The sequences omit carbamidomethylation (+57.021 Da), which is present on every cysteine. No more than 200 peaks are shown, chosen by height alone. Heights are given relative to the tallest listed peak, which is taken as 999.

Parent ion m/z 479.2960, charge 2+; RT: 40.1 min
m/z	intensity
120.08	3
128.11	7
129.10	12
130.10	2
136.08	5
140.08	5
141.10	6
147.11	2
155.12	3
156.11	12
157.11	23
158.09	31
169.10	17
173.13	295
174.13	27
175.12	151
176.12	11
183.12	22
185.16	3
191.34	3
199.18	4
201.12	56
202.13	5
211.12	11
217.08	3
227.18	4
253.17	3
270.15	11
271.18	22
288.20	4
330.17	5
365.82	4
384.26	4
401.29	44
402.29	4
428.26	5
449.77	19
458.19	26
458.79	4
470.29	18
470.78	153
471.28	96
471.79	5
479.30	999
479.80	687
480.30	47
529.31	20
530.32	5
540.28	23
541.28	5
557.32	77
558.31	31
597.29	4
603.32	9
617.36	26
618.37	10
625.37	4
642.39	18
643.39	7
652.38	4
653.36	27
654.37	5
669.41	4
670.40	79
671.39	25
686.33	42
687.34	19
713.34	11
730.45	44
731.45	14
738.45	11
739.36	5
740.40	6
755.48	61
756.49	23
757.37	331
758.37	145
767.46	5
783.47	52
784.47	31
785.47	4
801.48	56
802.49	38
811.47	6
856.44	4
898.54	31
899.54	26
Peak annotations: 175.12 is y1 +R | 288.20 is y2 +L | 401.29 is y3 +L | 530.32 is y4 +E | 617.36 is y5 +S | 730.45 is y6 +I | 801.48 is y7 +A | 428.26 is b4 | 557.32 is b5 +E | 670.40 is b6 +L | 783.47 is b7 +L | 157.11 is y1-H2O | 158.09 is y1-NH3 | 271.18 is y2-NH3 | 384.26 is y3-NH3 | 211.12 is b2-NH3 | 540.28 is b5-NH3 | 270.15 is b5-H2O++ | 652.38 is b6-H2O | 653.36 is b6-NH3 | 529.31 is a5 | 642.39 is a6 | 755.48 is a7 | 470.29 is parent-H2O++ | 470.78 is parent-NH3++ | 479.30 is parent++ | 173.13 is internal IS-CO | 199.18 is internal LL-CO | 201.12 is internal IS | 217.08 is internal SE | 227.18 is internal LL | 330.17 is internal ISE | 174.13 is internal IS-CO 13C | 176.12 is y1 13C | 202.13 is internal IS 13C | 402.29 is y3 13C | 471.28 is parent-NH3++ 13C | 471.79 is parent-NH3++ 13C2 | 479.80 is parent++ 13C | 480.30 is parent++ 13C2 | 541.28 is b5-NH3 13C | 558.31 is b5 13C | 618.37 is y5 13C | 643.39 is a6 13C | 654.37 is b6-NH3 13C | 671.39 is b6 13C | 731.45 is y6 13C | 756.49 is a7 13C | 784.47 is b7 13C | 785.47 is b7 13C2 | 802.49 is y7 13C
Peptide call: RAISELLR
Match confidence: very high, 98%
Elemental formula: C41H76N14O12 | Precursor mass error: +0.8 ppm | Backbone bonds with an ion: 7 of 7 | Neutral mass: 956.577 Da | Residues the ladder does not order: none

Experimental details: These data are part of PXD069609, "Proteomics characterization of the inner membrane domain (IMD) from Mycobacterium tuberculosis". Organism of origin: Mycobacterium tuberculosis TBR27. Conditions of this sample: material: inner membrane domain fraction; medium: Middlebrook 7H9 with OADC. Digestion: trypsin. Analysis was carried out on Q Exactive.